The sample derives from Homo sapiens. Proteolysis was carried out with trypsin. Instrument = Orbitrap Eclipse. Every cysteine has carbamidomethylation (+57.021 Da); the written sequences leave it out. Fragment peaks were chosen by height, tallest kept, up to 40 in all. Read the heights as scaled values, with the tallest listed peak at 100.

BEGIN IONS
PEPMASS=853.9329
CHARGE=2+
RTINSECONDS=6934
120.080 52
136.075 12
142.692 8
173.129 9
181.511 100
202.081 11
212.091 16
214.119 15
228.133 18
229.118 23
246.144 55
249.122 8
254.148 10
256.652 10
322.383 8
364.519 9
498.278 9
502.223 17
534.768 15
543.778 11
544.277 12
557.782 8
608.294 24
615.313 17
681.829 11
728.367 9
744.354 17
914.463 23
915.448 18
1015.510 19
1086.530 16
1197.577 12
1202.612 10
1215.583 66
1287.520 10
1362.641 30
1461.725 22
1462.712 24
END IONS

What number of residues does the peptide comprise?
The peptide has 16 residues.

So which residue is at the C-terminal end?
L/I, that is, leucine or isoleucine.

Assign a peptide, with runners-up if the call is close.
SNDGKIEGLTAEFVNL
P(correct): 0.99
Not ruled out: none

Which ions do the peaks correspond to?
246.144,y2
202.081,b2
502.223,b5
615.313,b6
744.354,b7
914.463,b9
1015.510,b10
1086.530,b11
543.778,b11²⁺
1215.583,b12
608.294,b12²⁺
1362.641,b13
681.829,b13²⁺
1461.725,b14
228.133,y2-H2O
229.118,y2-NH3
534.768,b11-H2O²⁺
1197.577,b12-H2O
214.119,internal-VN
120.080,immonium F
544.277,b11²⁺ isotope

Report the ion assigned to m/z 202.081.
m/z 202.081 is labelled b2, which refers to the first 2 residues (SN), charge 1+.

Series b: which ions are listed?
b2, b5, b6, b7, b9, b10, b11, b12, b13 and b14.

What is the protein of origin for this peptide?
Acidic leucine-rich nuclear phosphoprotein 32 family member B (ANP32B, Q92688), residues 29 to 44.